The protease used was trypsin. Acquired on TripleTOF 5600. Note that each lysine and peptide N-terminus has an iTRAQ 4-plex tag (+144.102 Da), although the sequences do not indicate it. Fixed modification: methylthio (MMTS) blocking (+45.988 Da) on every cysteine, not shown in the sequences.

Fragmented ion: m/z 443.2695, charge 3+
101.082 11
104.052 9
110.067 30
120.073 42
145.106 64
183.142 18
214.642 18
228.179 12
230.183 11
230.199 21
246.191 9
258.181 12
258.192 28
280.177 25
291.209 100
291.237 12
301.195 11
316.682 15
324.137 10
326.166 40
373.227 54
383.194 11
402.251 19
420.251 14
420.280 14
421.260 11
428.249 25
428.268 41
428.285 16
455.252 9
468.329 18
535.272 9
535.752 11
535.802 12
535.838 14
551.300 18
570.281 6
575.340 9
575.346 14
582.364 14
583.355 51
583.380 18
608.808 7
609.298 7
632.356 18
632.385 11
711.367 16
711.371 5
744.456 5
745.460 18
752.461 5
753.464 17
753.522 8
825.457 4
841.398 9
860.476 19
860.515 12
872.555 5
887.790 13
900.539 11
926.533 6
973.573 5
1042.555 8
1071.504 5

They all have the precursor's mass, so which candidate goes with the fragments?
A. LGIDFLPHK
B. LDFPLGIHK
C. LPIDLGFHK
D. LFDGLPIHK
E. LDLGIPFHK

Answer: C
Ion matches (b and y): 5 for A, 6 for B, 15 for C, 5 for D and 8 for E.

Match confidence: 0.99
Fragment annotation:
m/z 214.64: y2++
m/z 230.20: a1+
m/z 258.19: b1+
m/z 316.68: y4++
m/z 373.23: y5++
m/z 428.27: y2+
m/z 468.33: b3+
m/z 535.80: y8++
m/z 575.34: y3+
m/z 583.36: b4+
m/z 632.36: y4+
m/z 745.46: y5+
m/z 753.46: b6+
m/z 860.48: y6+
m/z 900.54: b7+
m/z 973.57: y7+